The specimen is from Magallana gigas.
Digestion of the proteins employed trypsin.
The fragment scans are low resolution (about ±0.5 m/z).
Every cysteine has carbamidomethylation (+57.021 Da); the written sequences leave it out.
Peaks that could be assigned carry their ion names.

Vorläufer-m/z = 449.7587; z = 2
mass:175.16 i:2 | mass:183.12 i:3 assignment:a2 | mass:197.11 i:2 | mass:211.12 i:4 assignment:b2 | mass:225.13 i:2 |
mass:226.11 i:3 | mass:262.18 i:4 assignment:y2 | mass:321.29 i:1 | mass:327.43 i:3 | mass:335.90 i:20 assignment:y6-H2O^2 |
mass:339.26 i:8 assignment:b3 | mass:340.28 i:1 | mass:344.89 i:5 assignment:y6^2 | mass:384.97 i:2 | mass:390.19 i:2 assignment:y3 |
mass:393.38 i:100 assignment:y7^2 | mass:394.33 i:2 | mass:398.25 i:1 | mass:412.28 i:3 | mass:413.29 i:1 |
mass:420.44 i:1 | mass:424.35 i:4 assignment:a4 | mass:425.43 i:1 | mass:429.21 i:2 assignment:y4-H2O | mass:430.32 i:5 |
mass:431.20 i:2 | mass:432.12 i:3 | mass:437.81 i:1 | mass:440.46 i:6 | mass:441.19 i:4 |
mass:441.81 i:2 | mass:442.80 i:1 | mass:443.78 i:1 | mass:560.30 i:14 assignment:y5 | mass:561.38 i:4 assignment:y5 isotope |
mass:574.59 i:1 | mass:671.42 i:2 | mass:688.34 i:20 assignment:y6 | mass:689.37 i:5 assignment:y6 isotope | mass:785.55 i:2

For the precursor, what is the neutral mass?
The expression (m/z − 1.00728) × 2 evaluates to 897.503 Da.

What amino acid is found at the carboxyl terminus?
That is arginine (R).

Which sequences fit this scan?
LPQIGQSR (confidence 0.99)

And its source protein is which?
Uncharacterized protein (CGI_10028468, K1S2Y0), residues 349 to 356; number of other genes with the same peptide: 3.

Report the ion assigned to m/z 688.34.
For m/z 688.34, the assignment is y6: the last 6 residues (QIGQSR), charge 1+.